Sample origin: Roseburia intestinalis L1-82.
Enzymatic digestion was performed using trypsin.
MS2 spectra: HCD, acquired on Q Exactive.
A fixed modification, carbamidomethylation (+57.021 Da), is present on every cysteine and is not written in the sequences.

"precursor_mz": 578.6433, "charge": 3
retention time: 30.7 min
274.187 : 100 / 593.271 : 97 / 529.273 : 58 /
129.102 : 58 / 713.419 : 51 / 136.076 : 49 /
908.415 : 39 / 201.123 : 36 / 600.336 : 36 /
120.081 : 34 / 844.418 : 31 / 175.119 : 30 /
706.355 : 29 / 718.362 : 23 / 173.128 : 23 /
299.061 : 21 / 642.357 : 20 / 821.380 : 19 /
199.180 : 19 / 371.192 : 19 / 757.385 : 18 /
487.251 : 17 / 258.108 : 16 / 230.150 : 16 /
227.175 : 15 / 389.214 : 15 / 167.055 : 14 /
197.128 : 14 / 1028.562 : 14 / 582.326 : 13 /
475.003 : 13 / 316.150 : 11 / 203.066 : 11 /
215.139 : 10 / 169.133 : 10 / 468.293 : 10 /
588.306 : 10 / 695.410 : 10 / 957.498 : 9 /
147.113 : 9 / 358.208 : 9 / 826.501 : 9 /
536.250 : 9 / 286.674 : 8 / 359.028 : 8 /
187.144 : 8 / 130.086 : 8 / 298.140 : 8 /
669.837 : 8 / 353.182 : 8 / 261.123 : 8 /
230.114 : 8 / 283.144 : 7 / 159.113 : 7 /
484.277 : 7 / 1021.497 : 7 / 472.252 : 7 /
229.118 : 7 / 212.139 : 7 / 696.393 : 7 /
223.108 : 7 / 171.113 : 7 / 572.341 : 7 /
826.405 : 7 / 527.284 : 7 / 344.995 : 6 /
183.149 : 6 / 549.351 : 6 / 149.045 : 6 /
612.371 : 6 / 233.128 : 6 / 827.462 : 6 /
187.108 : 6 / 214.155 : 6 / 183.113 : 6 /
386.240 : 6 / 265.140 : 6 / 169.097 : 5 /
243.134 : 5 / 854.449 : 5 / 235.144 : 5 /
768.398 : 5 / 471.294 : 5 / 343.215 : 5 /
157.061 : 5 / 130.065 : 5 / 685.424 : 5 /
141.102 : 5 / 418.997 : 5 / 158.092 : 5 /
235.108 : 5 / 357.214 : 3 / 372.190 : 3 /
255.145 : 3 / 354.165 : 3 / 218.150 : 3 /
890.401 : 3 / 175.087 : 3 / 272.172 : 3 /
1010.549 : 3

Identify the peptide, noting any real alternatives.
TKQEILLSDLGM[Oxidation]DVR
Probability correct: 0.99
Other contenders: none in contention

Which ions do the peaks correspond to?
175.119  y1
274.187  y2
389.214  y3
536.250  y4
593.271  y5
706.355  y6
821.380  y7
908.415  y8
1021.497  y9
230.150  b2
358.208  b3
487.251  b4
600.336  b5
713.419  b6
357.214  b6 2+
826.501  b7
1028.562  b9
158.092  y1-NH3
372.190  y3-NH3
472.252  y4-CH4SO
529.273  y5-CH4SO
642.357  y6-CH4SO
757.385  y7-CH4SO
844.418  y8-CH4SO
890.401  y8-H2O
957.498  y9-CH4SO
212.139  b2-H2O
582.326  b5-H2O
695.410  b6-H2O
696.393  b6-NH3
1010.549  b9-H2O
572.341  a5
685.424  a6
298.140  internal LSD-H2O
316.150  internal LSD
353.182  internal QEI-H2O
371.192  internal QEI
484.277  internal QEIL

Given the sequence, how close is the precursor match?
Referenced to the computed m/z of 578.6416, the error is +3.0 ppm.

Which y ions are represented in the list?
y1, y2, y3, y4, y5, y6, y7, y8 and y9.

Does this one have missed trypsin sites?
The missed-cleavage count is 1, with no cut after K2.

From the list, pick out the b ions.
b2, b3, b4, b5, b6, b7 and b9.